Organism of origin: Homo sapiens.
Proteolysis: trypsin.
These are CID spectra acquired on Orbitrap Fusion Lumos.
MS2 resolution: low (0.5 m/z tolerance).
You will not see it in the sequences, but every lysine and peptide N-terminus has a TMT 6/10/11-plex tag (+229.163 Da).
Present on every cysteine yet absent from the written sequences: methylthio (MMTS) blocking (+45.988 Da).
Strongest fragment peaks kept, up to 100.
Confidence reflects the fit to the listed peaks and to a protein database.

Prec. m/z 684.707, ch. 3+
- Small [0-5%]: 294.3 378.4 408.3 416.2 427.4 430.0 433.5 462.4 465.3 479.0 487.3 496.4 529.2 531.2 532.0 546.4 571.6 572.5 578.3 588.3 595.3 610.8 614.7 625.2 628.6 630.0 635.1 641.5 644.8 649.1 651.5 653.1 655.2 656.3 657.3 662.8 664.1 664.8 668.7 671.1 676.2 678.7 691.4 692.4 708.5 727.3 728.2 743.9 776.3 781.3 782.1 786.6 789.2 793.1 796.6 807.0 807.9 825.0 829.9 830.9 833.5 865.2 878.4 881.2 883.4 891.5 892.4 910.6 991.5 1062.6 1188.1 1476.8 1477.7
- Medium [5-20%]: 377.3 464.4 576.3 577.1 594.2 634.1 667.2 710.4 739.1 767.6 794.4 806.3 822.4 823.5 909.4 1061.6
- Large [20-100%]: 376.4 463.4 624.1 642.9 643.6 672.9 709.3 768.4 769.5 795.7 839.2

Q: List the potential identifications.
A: FDYIPPVNADDLSK
Est. probability: 0.99

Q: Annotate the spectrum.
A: 768.4 is b4, 463.4 is y2, 795.7 is b12^2+, 642.9 is y10^2+, 839.2 is b13^2+, 769.5 is b4 isotope, 376.4 is y1, 624.1 is b9^2+, 739.1 is b11^2+, 464.4 is y2 isotope, 634.1 is y10-H2O^2+, 576.3 is y3, 1061.6 is b7, 691.4 is y4, 496.4 is y7^2+, 991.5 is y7, 655.2 is b3, 1062.6 is b7 isotope, 692.4 is y4 isotope

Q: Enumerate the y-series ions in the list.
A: y1, y2, y3, y4, y7 and y10.

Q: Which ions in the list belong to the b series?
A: b3, b4, b7, b9, b11, b12 and b13.

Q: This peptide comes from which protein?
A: Thrombospondin-2 (THBS2, P35442), residues 60 to 73.